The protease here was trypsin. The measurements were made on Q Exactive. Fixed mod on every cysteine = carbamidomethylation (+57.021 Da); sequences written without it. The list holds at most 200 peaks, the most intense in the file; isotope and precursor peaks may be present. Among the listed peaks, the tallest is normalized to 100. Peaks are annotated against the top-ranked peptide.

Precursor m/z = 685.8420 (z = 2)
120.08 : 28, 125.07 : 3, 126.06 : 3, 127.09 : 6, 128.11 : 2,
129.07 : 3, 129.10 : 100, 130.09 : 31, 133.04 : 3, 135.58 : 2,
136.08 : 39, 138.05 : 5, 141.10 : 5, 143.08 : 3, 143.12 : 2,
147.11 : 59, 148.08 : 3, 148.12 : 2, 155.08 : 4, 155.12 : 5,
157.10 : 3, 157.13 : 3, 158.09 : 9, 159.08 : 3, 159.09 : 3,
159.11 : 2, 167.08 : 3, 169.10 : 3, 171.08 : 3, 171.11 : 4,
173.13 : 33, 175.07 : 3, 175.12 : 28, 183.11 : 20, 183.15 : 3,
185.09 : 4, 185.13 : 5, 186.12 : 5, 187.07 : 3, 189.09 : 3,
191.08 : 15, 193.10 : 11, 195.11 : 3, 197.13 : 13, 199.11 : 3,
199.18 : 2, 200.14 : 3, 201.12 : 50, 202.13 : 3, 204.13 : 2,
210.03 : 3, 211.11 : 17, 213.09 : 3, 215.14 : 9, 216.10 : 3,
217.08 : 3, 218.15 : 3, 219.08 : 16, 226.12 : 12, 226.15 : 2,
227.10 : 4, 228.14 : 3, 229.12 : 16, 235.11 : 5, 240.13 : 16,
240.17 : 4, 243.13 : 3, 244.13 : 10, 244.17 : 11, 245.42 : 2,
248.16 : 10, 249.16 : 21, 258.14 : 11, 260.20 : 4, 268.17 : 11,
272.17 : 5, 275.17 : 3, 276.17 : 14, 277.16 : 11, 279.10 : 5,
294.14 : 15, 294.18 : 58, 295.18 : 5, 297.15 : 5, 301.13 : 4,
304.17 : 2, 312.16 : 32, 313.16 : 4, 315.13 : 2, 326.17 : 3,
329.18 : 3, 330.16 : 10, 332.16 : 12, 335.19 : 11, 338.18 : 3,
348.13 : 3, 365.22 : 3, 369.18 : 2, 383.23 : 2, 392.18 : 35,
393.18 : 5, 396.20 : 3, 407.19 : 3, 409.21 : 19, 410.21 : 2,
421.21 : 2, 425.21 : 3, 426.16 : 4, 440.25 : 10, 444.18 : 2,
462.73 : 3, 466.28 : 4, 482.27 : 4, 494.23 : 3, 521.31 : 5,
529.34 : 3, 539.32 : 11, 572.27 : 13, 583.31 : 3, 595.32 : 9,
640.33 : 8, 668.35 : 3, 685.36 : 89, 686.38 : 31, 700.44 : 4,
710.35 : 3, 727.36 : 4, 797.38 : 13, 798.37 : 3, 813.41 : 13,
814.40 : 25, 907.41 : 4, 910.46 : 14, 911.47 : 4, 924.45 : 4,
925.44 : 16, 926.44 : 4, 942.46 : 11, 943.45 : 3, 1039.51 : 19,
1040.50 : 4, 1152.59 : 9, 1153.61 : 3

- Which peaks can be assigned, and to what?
  147.11 is y1; 248.16 is y2; 335.19 is y3; 482.27 is y4; 583.31 is y5; 640.33 is y6; 727.36 is y7; 814.40 is y8; 942.46 is y9; 229.12 is b2; 330.16 is b3; 129.10 is y1-18; 130.09 is y1-17; 710.35 is y7-17; 797.38 is y8-17; 924.45 is y9-18; 925.44 is y9-17; 462.73 is y9-18^2+; 211.11 is b2-18; 312.16 is b3-18; 201.12 is a2; 329.18 is internal-TVQ; 120.08 is imm F; 148.12 is y1 13C; 202.13 is a2 13C; 313.16 is b3-18 13C; 798.37 is y8-17 13C; 926.44 is y9-17 13C

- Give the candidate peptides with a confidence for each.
  1. EVTVQSSGTFSTK [99%]

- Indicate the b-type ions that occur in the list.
  b2 and b3.

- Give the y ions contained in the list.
  y1, y2, y3, y4, y5, y6, y7, y8 and y9.